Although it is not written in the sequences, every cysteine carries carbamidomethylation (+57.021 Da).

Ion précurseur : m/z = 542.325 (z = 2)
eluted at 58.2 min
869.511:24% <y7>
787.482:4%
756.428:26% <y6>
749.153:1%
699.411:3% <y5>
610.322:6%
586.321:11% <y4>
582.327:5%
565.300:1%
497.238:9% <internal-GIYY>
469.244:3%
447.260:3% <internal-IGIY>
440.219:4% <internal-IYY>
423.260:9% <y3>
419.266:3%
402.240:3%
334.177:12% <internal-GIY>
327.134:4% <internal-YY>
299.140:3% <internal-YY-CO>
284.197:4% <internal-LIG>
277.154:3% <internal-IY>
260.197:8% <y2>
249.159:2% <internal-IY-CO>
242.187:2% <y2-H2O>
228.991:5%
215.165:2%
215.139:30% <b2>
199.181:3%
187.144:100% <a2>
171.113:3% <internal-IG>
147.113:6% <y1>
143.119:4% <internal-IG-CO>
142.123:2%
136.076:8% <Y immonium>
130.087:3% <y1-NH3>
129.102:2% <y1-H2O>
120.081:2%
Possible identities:
1) TLIGIYYLK [99%]
Molecular formula: C54H86N10O13
Monoisotopic mass: 1082.6376 Da
Observed mass: 1082.635 Da
Order not shown by the fragments: T1-L2

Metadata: Experimental condition: organism: Metallosphaera javensis; material: whole cells; treatment: none (host monoculture). Protease for the digest: trypsin. The instrument in this experiment was Orbitrap Exploris 480; ions were fragmented by HCD.